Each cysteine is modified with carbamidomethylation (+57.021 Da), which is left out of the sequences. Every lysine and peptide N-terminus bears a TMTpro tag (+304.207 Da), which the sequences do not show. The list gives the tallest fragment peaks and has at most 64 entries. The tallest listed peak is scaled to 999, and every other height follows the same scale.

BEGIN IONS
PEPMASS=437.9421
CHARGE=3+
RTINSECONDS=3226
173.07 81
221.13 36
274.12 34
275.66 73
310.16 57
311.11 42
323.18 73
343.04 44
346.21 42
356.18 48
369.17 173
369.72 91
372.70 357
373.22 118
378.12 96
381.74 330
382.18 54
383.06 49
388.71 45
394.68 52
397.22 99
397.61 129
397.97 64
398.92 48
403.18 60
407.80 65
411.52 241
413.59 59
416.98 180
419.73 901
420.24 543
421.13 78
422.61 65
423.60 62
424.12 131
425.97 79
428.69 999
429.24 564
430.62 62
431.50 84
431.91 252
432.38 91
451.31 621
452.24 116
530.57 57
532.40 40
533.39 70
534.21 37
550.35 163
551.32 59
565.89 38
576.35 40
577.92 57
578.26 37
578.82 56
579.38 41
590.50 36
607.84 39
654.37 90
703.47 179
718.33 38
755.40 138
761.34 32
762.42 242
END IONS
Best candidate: DVATAVK
ID confidence: low
Alternatives: DLGTAVK, very low; SLADAVK, very low
Peak assignments (best match):
- b5-H2O²⁺, 372.70
- b5²⁺, 381.74
- y5²⁺, 397.61
- b1, 420.24
- b1+i, 421.13
- b6²⁺, 431.50
- y1, 451.31
- y1+i, 452.24
- y2, 550.35
- y2+i, 551.32
- b5, 762.42

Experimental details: Organism of origin: Streptomyces formicae. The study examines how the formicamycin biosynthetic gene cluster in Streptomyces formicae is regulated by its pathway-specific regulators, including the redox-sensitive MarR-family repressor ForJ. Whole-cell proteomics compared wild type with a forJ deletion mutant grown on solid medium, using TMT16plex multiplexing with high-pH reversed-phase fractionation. The sample: material: whole-cell biomass; medium: SFM agar; time: 5 days growth. The proteins underwent trypsin digestion. The spectra come from Orbitrap Eclipse, and fragmentation was by CID. Fragment masses are of low resolution, good to about 0.5 m/z.